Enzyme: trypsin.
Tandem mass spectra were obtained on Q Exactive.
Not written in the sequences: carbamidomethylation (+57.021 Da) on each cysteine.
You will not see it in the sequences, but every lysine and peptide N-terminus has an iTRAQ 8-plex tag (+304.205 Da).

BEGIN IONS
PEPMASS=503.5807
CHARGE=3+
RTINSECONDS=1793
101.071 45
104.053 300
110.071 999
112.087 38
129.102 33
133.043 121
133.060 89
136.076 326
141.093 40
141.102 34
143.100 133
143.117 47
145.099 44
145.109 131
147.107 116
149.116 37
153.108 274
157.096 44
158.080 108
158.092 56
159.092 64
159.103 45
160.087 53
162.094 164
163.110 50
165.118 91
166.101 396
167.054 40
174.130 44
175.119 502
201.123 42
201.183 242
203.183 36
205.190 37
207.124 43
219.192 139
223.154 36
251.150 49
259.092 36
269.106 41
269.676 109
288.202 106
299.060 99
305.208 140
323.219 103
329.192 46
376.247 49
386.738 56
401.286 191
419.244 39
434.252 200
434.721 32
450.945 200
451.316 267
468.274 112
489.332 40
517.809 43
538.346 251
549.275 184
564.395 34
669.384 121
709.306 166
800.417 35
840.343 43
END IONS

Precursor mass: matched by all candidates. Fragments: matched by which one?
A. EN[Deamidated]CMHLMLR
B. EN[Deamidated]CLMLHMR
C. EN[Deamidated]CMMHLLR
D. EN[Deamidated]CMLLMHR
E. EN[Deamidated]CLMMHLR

Selected: C, EN[Deamidated]CMMHLLR.

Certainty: 99%
Annotated peaks:
imm. H: 110.071
y1: 175.119
imm. M: 104.053
y4: 538.346
b1: 434.252
y3: 401.286
b2: 549.275
b3: 709.306
imm. C(cam): 133.043
y5: 669.384
y4²⁺: 269.676
y2: 288.202
y1-NH3: 158.092
int. HL: 251.150
b4: 840.343
int. MH: 269.106
imm. R-NH3: 112.087
int. HL-CO: 223.154
y6: 800.417